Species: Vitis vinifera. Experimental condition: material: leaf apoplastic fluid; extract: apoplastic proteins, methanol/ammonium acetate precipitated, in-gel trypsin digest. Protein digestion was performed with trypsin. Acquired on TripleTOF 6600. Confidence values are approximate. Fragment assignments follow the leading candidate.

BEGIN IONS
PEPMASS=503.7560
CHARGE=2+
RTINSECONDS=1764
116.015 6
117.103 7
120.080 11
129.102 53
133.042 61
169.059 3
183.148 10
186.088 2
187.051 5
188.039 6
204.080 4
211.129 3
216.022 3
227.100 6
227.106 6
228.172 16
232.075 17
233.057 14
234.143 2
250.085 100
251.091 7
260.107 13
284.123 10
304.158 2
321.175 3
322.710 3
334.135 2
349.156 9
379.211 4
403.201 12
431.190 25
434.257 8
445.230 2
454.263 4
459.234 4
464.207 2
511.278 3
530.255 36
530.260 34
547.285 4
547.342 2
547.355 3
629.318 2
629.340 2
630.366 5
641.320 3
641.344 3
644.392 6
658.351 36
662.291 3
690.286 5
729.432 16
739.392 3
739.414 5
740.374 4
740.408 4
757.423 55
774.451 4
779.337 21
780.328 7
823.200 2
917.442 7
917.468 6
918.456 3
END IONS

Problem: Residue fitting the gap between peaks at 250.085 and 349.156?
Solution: The match is valine (V): gap 99.071, residue mass 99.068.

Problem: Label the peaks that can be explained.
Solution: y(2) (250.085), y(3) (349.156), y(7) (779.337), b(2) (228.172), b(4) (454.263), b(5) (511.278), b(6) (658.351), b(7) (757.423), b(7) 2+ (379.211), b(8) (917.468), b(8) 2+ (459.234), y(2)-H2O (232.075), b(6)-NH3 (641.320), b(6)-NH3 2+ (321.175), b(7)-H2O (739.414), b(7)-NH3 (740.408), a(6) (630.366), a(7) (729.432), PEG internal (284.123), EGF internal (334.135), PEGF internal (431.190), PEGFV internal (530.260), PEGFVC[Carbamidomethyl] internal (690.286), immonium F (120.080), immonium C(cam) (133.042), y(2) isotope (251.091), y(7) isotope (780.328), b(8) isotope (918.456)

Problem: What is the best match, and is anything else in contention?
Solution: KVPEGFVC[Carbamidomethyl]A (99%)

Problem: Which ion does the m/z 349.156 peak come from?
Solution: The ion observed at m/z 349.156 is y(3). It represents the last 3 residues (VCA), charge 1+.

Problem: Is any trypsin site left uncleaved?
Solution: No cut occurred after K1, so the count is 1.

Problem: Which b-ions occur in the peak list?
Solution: b2, b4, b5, b6, b7 and b8.